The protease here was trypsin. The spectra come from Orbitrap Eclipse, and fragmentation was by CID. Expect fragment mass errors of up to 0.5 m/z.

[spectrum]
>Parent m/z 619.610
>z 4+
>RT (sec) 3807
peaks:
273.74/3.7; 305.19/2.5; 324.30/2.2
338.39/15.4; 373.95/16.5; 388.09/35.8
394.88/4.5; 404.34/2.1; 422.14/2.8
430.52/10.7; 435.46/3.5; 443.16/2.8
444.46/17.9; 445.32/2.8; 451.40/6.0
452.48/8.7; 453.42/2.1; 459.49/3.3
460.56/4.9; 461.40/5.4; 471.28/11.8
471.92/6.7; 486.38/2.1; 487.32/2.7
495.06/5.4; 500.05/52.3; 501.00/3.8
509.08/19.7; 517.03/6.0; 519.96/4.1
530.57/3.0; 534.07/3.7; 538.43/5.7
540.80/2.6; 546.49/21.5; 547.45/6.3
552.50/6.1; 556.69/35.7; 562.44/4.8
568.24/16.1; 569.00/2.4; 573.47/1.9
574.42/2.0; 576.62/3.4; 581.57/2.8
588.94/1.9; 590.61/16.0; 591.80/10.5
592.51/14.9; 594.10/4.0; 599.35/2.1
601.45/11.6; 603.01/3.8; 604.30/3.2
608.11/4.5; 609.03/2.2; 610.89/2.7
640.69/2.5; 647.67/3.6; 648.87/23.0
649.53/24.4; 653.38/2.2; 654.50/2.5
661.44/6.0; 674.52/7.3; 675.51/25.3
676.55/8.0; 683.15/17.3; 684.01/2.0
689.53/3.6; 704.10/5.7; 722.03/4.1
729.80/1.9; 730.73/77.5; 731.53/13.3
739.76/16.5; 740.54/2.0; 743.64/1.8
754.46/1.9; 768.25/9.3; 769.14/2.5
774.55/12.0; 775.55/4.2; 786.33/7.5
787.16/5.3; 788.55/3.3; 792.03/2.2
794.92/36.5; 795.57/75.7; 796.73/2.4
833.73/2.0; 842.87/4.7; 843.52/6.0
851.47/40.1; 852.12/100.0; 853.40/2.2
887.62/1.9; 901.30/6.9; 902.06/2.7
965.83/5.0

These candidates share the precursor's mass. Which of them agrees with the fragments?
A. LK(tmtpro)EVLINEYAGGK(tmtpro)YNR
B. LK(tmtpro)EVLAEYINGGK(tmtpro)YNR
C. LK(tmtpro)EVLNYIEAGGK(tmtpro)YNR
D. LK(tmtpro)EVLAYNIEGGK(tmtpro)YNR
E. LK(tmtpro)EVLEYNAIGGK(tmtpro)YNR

E
b and y ions matched in the spectrum: 26 for A, 25 for B, 27 for C, 25 for D and 34 for E.

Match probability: 99%
Peak identities: y3 +YNR 452.48; y5²⁺ +GK(tmtpro) 471.28; y6²⁺ +G 500.05; y7²⁺ +I 556.69; y9²⁺ +NA 648.87; y10²⁺ +Y 730.73; y11²⁺ +E 794.92; y12²⁺ +L 851.47; y12³⁺ 568.24; y13³⁺ +V 601.45; b2 +LK(tmtpro) 546.49; b3 +E 675.51; b3²⁺ 338.39; b4 +V 774.55; b4²⁺ 388.09; b5 +L 887.62; b5²⁺ 444.46; b6²⁺ +E 509.08; b7²⁺ +Y 590.61; b9²⁺ +NA 683.15; b10²⁺ +I 739.76; b11²⁺ +G 768.25; y3 iso1 453.42; b2 iso1 547.45; b3 iso1 676.55; b4 iso1 775.55